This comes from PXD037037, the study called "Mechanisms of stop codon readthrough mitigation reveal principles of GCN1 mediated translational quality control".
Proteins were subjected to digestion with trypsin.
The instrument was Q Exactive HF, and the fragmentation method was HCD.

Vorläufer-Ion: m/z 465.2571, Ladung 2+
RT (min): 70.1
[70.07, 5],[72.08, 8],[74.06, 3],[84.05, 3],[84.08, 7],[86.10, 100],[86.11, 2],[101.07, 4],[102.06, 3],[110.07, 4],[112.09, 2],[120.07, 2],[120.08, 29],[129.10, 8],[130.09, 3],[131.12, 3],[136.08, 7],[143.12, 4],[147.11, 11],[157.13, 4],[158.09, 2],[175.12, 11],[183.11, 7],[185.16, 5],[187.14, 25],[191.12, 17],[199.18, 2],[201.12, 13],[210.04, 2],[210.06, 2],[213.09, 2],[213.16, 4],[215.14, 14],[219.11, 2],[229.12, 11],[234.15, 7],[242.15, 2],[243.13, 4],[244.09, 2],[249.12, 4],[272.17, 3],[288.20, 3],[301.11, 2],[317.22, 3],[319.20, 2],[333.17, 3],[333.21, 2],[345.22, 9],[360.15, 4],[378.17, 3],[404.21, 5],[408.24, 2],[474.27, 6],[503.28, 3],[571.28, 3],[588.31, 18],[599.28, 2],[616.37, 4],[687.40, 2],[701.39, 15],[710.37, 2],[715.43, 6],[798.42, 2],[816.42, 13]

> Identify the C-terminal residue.
The residue is arginine (R).

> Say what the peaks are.
imm E-18: 84.05
imm L/I: 86.10
imm E: 102.06
imm R-17: 112.09
y1-17: 158.09
y1: 175.12
a2: 201.12
b2: 229.12
int. NE: 244.09
y2: 288.20
int. NEG: 301.11
y3: 345.22
y4: 474.27
y5-17: 571.28
y5: 588.31
y6: 701.39
y7: 816.42

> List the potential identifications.
LDINEGLR, very strong